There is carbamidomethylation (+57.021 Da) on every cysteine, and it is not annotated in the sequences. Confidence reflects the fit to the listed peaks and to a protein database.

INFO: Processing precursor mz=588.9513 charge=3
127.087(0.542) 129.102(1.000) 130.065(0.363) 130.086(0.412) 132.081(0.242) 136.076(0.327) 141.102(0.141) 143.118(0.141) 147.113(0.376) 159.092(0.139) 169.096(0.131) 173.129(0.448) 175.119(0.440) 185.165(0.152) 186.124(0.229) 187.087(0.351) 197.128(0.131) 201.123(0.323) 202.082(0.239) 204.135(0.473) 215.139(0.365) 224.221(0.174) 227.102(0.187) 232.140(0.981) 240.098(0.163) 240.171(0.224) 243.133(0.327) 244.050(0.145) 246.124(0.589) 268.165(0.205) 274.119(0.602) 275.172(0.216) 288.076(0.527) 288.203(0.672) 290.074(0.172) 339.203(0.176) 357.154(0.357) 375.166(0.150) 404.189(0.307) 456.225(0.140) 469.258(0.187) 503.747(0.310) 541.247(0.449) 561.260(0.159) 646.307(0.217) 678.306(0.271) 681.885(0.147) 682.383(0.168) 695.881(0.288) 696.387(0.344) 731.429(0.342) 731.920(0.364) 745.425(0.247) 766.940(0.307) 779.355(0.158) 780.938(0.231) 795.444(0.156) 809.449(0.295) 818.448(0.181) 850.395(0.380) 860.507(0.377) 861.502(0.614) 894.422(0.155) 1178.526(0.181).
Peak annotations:
| m/z | ion |
|---|---|
| 175.119 | y1 +R |
| 232.140 | y2 +G |
| 404.189 | y4 +GD |
| 541.247 | y5 +H |
| 678.306 | y6 +H |
| 779.355 | y7 +T |
| 850.395 | y8 +A |
| 503.747 | y10²⁺ +GV |
| 561.260 | y11²⁺ +N(deam) |
| 1178.526 | y12 +G |
| 646.307 | y13²⁺ +L |
| 274.119 | b2 +SW |
| 375.166 | b3 +T |
| 357.154 | b3-H2O |
| 456.225 | b4-H2O |
| 246.124 | a2 |
| 159.092 | imm W |
Possible peptides:
* SWTVLGN(deam)GVATHHGDGR | very strong, 98%
Mods: deamidation on N7
Chemical formula: C75H113N25O25
Precursor mass error: -1.1 ppm
Measured neutral mass: 1763.832 Da
Order not fixed by the main ion series: S1-W2, G8-V9, G14-D15

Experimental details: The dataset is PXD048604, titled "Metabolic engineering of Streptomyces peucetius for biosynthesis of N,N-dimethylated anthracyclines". Sample organism: Streptomyces peucetius subsp. caesius. Peptides were generated by digestion with trypsin. MS/MS on Q Exactive HF, fragmentation by HCD.